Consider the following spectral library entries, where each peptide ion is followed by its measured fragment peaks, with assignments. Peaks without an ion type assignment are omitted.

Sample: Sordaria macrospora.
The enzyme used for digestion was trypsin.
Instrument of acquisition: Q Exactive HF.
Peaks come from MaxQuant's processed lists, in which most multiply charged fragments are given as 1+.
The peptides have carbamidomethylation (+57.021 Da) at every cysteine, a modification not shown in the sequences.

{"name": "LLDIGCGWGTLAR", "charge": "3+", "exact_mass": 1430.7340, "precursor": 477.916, "data": [[133.043, 3, "imm C(cam)"], [158.092, 7, "y1-NH3"], [159.077, 4, "int GT"], [159.092, 44, "imm W"], [175.119, 33, "y1"], [199.180, 34, "a2"], [201.123, 28, "int LD-CO"], [216.113, 2, "int GW-CO"], [218.059, 8, "int GC"], [227.175, 14, "b2"], [229.120, 9, "int LD"], [244.107, 7, "int GW"], [246.156, 16, "y2"], [250.152, 3, "y5-H2O 2+"], [331.142, 3, "int IGC"], [342.204, 21, "b3"], [343.686, 2, "y6-NH3 2+"], [359.241, 33, "y3"], [446.170, 2, "int DIGC"], [460.291, 15, "y4"], [489.237, 33, "y9 2+"], [499.298, 15, "y5-H2O"], [517.310, 100, "y5"], [703.390, 14, "y6"], [742.394, 9, "y7-H2O"], [760.411, 21, "y7"], [977.457, 14, "y9"]]}
P(correct): 90%

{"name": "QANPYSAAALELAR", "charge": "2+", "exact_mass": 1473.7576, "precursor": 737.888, "data": [[136.076, 8, "imm Y"], [172.108, 7, "a2"], [175.120, 7, "y1"], [182.093, 12, "b2-H2O"], [183.077, 11, "b2-NH3"], [200.104, 19, "b2"], [212.105, 2, "int NP"], [233.129, 12, "int PY-CO"], [246.156, 1, "y2"], [261.125, 4, "int PY"], [283.143, 2, "int ANP"], [296.136, 15, "b3-H2O"], [297.119, 12, "b3-NH3"], [314.146, 14, "b3"], [330.146, 3, "int PYS-H2O"], [348.157, 4, "int PYS"], [359.241, 6, "y3"], [375.167, 2, "int NPY"], [394.175, 4, "b4-NH3"], [488.284, 5, "y4"], [557.240, 1, "b5-NH3"], [572.307, 1, "y11-H2O 2+"], [601.369, 8, "y5"], [672.409, 15, "y6"], [743.443, 23, "y7"], [814.478, 23, "y8"], [901.514, 46, "y9"], [1064.575, 16, "y10"], [1161.627, 100, "y11"], [1275.674, 24, "y12"], [1346.707, 2, "y13"]]}
P(correct): 99%

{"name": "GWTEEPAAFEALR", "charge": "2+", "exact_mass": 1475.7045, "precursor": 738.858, "data": [[120.081, 5, "imm F"], [159.092, 16, "imm W"], [175.119, 7, "y1"], [216.113, 7, "a2"], [244.108, 18, "b2"], [327.144, 4, "b3-H2O"], [342.131, 3, "int TEE-H2O"], [345.154, 5, "b3"], [359.239, 4, "y3"], [360.141, 6, "int TEE"], [456.184, 7, "b4-H2O"], [488.283, 4, "y4"], [585.228, 3, "b5-H2O"], [635.350, 6, "y5"], [706.383, 5, "y6"], [777.427, 5, "y7"], [874.478, 100, "y8"], [985.500, 3, "y9-H2O"], [1003.519, 19, "y9"], [1132.560, 13, "y10"], [1233.611, 16, "y11"]]}
P(correct): 99%